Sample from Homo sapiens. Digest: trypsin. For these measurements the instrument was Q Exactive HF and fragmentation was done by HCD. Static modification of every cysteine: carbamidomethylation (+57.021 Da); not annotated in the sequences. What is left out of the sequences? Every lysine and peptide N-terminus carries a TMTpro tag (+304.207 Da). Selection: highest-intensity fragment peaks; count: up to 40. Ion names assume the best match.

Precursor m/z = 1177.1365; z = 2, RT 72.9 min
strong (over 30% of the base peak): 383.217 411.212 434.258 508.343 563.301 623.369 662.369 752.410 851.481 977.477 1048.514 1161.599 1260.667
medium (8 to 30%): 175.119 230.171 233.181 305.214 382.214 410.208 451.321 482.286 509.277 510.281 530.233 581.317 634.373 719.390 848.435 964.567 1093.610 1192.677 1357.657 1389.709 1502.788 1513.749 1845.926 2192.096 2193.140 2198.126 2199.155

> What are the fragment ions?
{"451.321": "y1 +K", "508.343": "y2 +G", "623.369": "y3 +N[Deamidated]", "752.410": "y4 +E", "851.481": "y5 +V", "964.567": "y6 +L", "1093.610": "y7 +E", "1192.677": "y8 +V", "434.258": "b1 +E", "563.301": "b2 +E", "662.369": "b3 +V", "719.390": "b4 +G", "848.435": "b5 +E", "977.477": "b6 +E", "1048.514": "b7 +A", "1161.599": "b8 +I", "1260.667": "b9 +V", "1389.709": "b10 +E", "1502.788": "b11 +L", "1845.926": "b14 +VEN[Deamidated]", "634.373": "a3", "305.214": "cleaved tag"}

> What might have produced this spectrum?
EEVGEEAIVELVEN[Deamidated]GK
Confidence: 99%
Other possibilities: none close

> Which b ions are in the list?
b1, b2, b3, b4, b5, b6, b7, b8, b9, b10, b11 and b14.